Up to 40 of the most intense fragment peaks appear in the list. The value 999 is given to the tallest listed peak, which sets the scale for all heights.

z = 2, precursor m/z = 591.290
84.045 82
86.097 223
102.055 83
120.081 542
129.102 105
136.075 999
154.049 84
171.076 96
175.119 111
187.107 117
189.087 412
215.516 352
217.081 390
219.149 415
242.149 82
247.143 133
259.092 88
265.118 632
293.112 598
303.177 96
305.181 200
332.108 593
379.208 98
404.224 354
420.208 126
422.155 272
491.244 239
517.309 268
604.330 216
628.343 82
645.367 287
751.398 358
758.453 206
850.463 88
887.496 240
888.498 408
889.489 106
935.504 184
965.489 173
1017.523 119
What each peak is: 305.181 [y3]; 420.208 [y4]; 491.244 [y5]; 604.330 [y6]; 751.398 [y7]; 850.463 [y8]; 965.489 [y9]; 217.081 [b2]; 332.108 [b3]; 129.102 [y1-H2O]; 187.107 [y2-NH3]; 189.087 [a2]; 84.045 [imm. E-H2O]; 86.097 [imm. L/I]; 102.055 [imm. E]; 120.081 [imm. F]
Ranking:
  SEDVFIADTGK (99%)
Modified residues: none
Monoisotopic mass: 1180.5612 Da
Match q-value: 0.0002
Observed mass: 1180.565 Da
Looks chimeric with: YEELQITAGR [z=2] - 175.119 [y1]; 293.112 [b2]; 303.177 [y3]; 404.224 [y4]; 422.155 [b3]; 517.309 [y5]; 645.367 [y6]; 758.453 [y7]; 887.496 [y8]

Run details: Peptides were generated by digestion with trypsin. MS instrument: Q Exactive HF-X | fragmentation: HCD.